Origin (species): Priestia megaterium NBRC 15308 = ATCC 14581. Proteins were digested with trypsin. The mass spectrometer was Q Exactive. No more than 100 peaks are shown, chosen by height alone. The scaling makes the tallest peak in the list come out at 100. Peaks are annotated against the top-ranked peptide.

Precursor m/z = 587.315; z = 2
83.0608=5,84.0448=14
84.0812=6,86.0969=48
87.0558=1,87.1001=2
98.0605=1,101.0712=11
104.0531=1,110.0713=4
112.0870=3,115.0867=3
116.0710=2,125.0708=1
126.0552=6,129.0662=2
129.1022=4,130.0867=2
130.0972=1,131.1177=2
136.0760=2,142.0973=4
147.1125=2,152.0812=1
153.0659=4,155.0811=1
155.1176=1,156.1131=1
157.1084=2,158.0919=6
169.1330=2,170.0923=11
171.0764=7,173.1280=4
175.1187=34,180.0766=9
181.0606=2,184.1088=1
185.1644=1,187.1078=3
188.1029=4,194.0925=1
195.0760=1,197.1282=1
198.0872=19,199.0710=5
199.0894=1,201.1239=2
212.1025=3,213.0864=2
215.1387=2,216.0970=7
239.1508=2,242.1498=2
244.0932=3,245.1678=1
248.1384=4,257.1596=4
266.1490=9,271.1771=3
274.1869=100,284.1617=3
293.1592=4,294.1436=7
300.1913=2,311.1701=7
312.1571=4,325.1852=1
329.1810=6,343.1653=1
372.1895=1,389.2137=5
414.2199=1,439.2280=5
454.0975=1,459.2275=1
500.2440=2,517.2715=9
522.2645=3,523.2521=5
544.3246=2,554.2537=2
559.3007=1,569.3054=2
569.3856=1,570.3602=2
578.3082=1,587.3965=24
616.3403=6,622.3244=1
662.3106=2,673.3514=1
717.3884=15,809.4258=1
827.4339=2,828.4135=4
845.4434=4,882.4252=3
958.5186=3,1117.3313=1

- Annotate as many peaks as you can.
  84.0448 [imm(Q-NH3)] | 86.0969 [imm(L/I)] | 87.1001 [imm(L/I) isotope] | 101.0712 [a1] | 112.0870 [imm(R-NH3)] | 157.1084 [y1-H2O] | 158.0919 [y1-NH3] | 173.1280 [internal SI-CO] | 175.1187 [y1] | 188.1029 [a2] | 198.0872 [b2-H2O] | 199.0710 [b2-NH3] | 199.0894 [b2-H2O isotope] | 201.1239 [internal SI] | 216.0970 [b2] | 242.1498 [internal IQ] | 244.0932 [internal QD] | 257.1596 [y2-NH3] | 274.1869 [y2] | 311.1701 [b3-H2O] | 312.1571 [b3-NH3] | 329.1810 [b3] | 372.1895 [y3-NH3] | 389.2137 [y3] | 414.2199 [y7-H2O++] | 439.2280 [b4-H2O] | 500.2440 [y4-NH3] | 517.2715 [y4] | 578.3082 [prec-H2O++] | 616.3403 [y5] | 717.3884 [y6] | 827.4339 [y7-H2O] | 828.4135 [y7-NH3] | 845.4434 [y7] | 882.4252 [b8-H2O]

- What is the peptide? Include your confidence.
  QSIQTVQDVR 99%

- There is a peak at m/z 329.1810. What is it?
  Ion: b3. m/z: 329.1810. Corresponds to the first 3 residues (QSI), charge 1+.